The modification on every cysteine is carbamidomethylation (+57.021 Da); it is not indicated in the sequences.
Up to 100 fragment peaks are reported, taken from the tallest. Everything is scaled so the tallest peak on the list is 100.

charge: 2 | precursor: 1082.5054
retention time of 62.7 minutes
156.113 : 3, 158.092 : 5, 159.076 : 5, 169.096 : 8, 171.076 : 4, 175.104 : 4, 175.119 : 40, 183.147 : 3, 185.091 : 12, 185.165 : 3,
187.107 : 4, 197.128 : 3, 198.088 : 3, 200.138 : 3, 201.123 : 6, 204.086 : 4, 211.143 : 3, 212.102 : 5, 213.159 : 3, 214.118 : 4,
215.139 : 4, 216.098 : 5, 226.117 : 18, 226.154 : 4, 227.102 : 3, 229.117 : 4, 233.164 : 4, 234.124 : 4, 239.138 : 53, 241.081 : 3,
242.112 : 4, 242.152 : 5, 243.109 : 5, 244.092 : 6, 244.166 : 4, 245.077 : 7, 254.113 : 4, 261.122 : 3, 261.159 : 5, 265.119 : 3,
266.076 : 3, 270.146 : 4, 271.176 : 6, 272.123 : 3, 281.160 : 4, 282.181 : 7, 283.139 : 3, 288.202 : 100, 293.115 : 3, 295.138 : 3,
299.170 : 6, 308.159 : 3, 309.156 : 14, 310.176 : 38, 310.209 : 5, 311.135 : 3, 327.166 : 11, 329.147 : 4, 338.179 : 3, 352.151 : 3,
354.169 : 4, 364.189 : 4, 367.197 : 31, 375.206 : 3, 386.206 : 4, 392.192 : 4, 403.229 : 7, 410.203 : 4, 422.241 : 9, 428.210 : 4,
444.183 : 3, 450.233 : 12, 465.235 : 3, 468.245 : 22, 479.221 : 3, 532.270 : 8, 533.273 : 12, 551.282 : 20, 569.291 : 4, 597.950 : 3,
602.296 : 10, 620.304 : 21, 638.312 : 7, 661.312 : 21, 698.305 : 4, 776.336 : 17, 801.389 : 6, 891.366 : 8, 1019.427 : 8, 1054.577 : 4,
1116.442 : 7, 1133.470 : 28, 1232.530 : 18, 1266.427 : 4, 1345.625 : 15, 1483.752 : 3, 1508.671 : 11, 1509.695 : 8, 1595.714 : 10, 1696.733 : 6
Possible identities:
1. [Formyl]-IPAGTTSYLVNQDDEEDLR | 45%
2. [Formyl]-LPAGTTSYLVNQDDEEDLR | 45%
I/L variants: identical fragment masses.
Fragment assignments, assuming the first:
- y2+, 288.202
- b2+, 239.138
- y1+, 175.119
- b3+, 310.176
- b4+, 367.197
- y9+, 1133.470
- b5+, 468.245
- y5+, 661.312
- b6-H2O+, 551.282
- y10+, 1232.530
- internal PAG, 226.117
- y6+, 776.336
- y11+, 1345.625
- b5-H2O+, 450.233
- internal PAGT, 327.166
- y12+, 1508.671
- y13+, 1595.714
- y7+, 891.366
- internal PA, 169.096
- y8+, 1019.427
- y4+, 532.270
- b7-H2O+, 638.312
- y3+, 403.229
- internal DE, 245.077
- y9-NH3+, 1116.442
- a3+, 282.181
- y2-NH3+, 271.176
- internal QD, 244.092
- internal DL-CO, 201.123
- y1-NH3+, 158.092
- internal QD-CO, 216.098
- internal NQ, 243.109
- internal GT, 159.076
- internal VN, 214.118
- internal DL, 229.117
- b6+, 569.291
- internal PAGTT, 428.210
- internal SYL, 364.189
- y3-NH3+, 386.206
- a2+, 211.143
- internal LV, 213.159
- internal TSY, 352.151
- internal LV-CO, 185.165
- internal TSYL, 465.235

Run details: The peptides result from digestion with trypsin. Dissociation method: HCD.